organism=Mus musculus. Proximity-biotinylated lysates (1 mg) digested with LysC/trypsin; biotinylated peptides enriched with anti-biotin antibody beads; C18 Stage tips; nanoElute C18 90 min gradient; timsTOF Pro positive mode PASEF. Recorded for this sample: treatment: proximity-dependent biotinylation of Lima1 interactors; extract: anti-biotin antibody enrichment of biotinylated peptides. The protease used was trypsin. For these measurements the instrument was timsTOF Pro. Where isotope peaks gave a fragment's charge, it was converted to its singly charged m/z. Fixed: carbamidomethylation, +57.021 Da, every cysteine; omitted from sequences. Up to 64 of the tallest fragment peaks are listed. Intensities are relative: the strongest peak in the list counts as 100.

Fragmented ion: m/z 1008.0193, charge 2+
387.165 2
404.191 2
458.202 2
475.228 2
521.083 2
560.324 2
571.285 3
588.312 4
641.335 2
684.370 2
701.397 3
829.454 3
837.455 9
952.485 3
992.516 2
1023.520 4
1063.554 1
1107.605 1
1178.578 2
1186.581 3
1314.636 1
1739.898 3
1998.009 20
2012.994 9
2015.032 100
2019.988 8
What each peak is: [(641.335, "y6+"), (837.455, "y8+"), (952.485, "y9+"), (1023.520, "y10+"), (1186.581, "y11+"), (1314.636, "y12+"), (1739.898, "y16+"), (404.191, "b3+"), (475.228, "b4+"), (588.312, "b5+"), (701.397, "b6+"), (829.454, "b7+"), (992.516, "b8+"), (1063.554, "b9+"), (1178.578, "b10+"), (387.165, "b3-NH3+"), (458.202, "b4-NH3+"), (571.285, "b5-NH3+"), (684.370, "b6-NH3+"), (2015.032, "prec+")]
Match: QFQALLQYADPVSAQHAK (confident)
Matched intensity: 78%
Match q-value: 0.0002
Species: Mus musculus
Peptide ends: one end was not made by the enzyme
Residues whose order the peaks leave open: Q1-F2, P11-V12, S13-K18